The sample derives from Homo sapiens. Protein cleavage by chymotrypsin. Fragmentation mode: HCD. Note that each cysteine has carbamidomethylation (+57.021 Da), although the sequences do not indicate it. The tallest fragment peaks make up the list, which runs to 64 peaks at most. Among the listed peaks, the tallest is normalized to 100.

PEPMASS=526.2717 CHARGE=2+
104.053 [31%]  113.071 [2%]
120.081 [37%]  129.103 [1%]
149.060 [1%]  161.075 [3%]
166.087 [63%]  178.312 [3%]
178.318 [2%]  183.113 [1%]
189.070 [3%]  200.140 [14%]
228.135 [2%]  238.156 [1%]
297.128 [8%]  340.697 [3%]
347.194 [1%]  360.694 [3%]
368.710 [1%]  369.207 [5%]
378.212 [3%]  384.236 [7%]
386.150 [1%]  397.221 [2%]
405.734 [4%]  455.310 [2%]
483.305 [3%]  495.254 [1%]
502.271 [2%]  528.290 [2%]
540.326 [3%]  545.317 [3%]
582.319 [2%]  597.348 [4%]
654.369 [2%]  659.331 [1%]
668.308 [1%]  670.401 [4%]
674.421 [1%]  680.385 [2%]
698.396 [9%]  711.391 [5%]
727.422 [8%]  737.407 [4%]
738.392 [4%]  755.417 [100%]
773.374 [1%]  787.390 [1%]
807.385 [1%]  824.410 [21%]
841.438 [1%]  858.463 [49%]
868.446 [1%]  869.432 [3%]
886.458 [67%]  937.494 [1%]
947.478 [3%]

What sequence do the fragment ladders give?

The precursor m/z of 526.2717 at charge 2+ translates to a neutral mass of 1050.529 Da.

Here is the y series, read from the C-terminus and starting from water plus a proton (19.018):
y1 166.087: +147.069 = F
y2 297.128: +131.041 = M
y(n) 668.308: +371.180 = a gap of unknown composition
y(n) 824.410: +156.102 = R
y(n) 937.494: +113.084 = L/I
Gap from the last y ion to MH+: 114.04 = N

b ions read from the N-terminal end; the starting point is a proton (1.007):
b2 228.135: +227.128 = tentatively A + R, or L/I + N, or Q + V, order unknown
b3 384.236: +156.101 = R
b4 483.305: +99.069 = V
b5 540.326: +57.021 = G
b6 597.348: +57.022 = G
b7 698.396: +101.048 = T
b8 755.417: +57.021 = G
b9 886.458: +131.041 = M
Subtracting water and the last b ion from MH+: 147.07 = F

Peptide matched to the spectrum: NIRVGGTGMF, computed mass 1050.528 Da. These steps cannot tell L from I.

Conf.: 99%
Peaks accounted for:
166.087  y1 +F
297.128  y2 +M
668.308  y7
824.410  y8 +R
937.494  y9 +I
228.135  b2 +NI
384.236  b3 +R
483.305  b4 +V
540.326  b5 +G
597.348  b6 +G
698.396  b7 +T
755.417  b8 +G
378.212  b8 2+
886.458  b9 +M
807.385  y8-NH3
680.385  b7-H2O
340.697  b7-H2O 2+
737.407  b8-H2O
738.392  b8-NH3
369.207  b8-H2O 2+
868.446  b9-H2O
869.432  b9-NH3
200.140  a2
455.310  a4
670.401  a7
727.422  a8
858.463  a9
161.075  int(GM-CO)
189.070  int(GM)
104.053  Imm-M
120.081  Imm-F